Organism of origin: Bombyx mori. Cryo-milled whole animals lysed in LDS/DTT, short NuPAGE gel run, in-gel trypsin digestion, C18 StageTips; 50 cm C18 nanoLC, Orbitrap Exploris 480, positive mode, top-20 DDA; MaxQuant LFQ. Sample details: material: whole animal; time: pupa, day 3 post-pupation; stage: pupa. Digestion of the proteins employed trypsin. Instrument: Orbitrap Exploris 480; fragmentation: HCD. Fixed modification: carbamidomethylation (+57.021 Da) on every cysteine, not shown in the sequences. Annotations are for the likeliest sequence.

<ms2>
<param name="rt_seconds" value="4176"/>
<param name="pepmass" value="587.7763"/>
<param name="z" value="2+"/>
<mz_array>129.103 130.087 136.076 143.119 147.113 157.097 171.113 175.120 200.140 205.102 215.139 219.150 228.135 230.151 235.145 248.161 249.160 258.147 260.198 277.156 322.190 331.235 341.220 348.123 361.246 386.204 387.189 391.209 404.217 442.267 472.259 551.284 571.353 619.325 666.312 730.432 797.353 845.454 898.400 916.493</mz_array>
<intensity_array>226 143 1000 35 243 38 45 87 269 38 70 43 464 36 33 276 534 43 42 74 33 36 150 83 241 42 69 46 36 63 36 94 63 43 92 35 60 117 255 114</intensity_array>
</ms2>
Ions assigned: y1 +K (147.11); y3 +QE (404.22); y4 +F (551.28); y5 +D (666.31); y6 +M (797.35); y7 +T (898.40); b2 +YI (277.16); y1-18 (129.10); y1-17 (130.09); y2-18 (258.15); y3-18 (386.20); y3-17 (387.19); a2 (249.16); internal IT (215.14); internal TMD (348.12); imm(Y) (136.08)
Peptide call: YITMDFQEK (99%)
PTMs: none
Chemical formula: C53H79N11O17S
Calculated mass: 1173.5376 Da
Mass error: +0.4 ppm
Explained intensity: 56%
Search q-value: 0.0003